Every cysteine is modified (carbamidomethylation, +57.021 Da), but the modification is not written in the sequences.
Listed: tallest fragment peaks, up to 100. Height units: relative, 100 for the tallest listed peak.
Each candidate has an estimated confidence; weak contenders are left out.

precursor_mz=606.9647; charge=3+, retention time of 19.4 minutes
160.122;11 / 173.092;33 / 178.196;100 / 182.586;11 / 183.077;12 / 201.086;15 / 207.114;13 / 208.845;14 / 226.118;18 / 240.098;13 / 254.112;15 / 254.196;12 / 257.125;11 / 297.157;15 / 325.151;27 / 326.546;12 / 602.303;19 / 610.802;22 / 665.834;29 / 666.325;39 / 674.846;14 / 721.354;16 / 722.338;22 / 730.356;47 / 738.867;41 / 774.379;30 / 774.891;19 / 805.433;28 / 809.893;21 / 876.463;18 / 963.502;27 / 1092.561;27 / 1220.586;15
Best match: EAAAQQQESATTQKAEK [0.99]
Modifications: none | Molecular formula: C73H123N23O31 | Monoisotopic mass: 1817.8755 Da | Error: -1.8 ppm
Ion assignments:
m/z 730.356: y13-NH3(2+)
m/z 738.867: y13(2+)
m/z 666.325: y12-NH3(2+)
m/z 173.092: a2
m/z 774.379: y14(2+)
m/z 665.834: y12-H2O(2+)
m/z 805.433: y7
m/z 963.502: y9
m/z 325.151: b4-H2O
m/z 1092.561: y10
m/z 610.802: y11(2+)
m/z 809.893: y15(2+)
m/z 602.303: y11-NH3(2+)
m/z 876.463: y8
m/z 201.086: b2
m/z 1220.586: y11
m/z 254.112: b3-H2O
m/z 674.846: y12(2+)
m/z 183.077: b2-H2O

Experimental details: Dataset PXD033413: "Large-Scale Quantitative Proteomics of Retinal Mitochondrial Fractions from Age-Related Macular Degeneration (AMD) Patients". Species: Homo sapiens. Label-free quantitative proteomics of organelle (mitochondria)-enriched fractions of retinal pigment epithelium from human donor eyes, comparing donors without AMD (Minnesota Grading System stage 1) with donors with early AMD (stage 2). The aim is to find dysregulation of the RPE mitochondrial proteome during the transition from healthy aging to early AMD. The sample: material: retinal pigment epithelium, organelle-enriched fraction; clinical group: early AMD (Minnesota Grading System stage 2). Proteins were proteolysed with trypsin. The peptides were measured on Orbitrap Fusion Lumos.